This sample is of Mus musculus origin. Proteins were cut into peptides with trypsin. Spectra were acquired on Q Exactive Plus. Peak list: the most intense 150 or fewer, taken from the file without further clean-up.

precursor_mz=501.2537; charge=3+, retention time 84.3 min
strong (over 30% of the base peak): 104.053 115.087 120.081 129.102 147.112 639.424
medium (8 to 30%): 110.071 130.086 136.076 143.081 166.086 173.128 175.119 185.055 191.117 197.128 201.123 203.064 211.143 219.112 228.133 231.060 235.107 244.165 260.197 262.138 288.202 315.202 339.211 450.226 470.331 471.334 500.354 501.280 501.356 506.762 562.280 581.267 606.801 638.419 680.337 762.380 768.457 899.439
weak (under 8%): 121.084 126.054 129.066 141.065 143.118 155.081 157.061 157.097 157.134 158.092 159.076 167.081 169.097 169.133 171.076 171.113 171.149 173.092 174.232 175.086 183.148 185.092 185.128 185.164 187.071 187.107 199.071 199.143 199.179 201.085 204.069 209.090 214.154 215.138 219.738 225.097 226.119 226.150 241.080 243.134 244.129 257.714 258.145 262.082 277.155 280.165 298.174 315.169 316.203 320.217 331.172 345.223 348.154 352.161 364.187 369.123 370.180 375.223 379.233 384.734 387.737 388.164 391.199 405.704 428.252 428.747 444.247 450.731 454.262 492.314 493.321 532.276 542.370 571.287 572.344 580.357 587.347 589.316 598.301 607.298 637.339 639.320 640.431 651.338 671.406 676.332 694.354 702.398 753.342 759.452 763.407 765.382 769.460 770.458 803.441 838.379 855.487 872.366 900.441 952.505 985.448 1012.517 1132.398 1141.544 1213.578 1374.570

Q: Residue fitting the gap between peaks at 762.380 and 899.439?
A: A difference of 137.059 is observed; it matches histidine (H), residue mass 137.059.

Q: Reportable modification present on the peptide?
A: Yes, the peptide bears carbamidomethylation on C9.

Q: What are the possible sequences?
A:
* AAFAELHNC[Carbamidomethyl]IIDK (prob. 99%)

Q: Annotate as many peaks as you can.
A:
m/z 110.071: Imm-H
m/z 115.087: a2
m/z 120.081: Imm-F
m/z 121.084: Imm-F+i
m/z 129.102: y1-H2O
m/z 130.086: y1-NH3
m/z 143.081: b2
m/z 147.112: y1
m/z 244.129: y2-H2O
m/z 262.138: y2
m/z 348.154: internal FAE
m/z 375.223: y3
m/z 388.164: internal NC[Carbamidomethyl]I
m/z 450.226: y7^2
m/z 450.731: y7^2+i
m/z 506.762: y8^2
m/z 562.280: y9-H2O^2
m/z 571.287: y9^2
m/z 606.801: y10^2
m/z 607.298: y10^2+i
m/z 680.337: y11^2
m/z 762.380: y6
m/z 899.439: y7
m/z 900.441: y7+i
m/z 1012.517: y8

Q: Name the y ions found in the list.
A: y1, y2, y3, y6, y7, y8, y9, y10 and y11.

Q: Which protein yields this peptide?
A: SPATS2-like protein (Spats2l, Q91WJ7), residues 255 to 267.

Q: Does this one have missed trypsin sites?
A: Zero missed sites.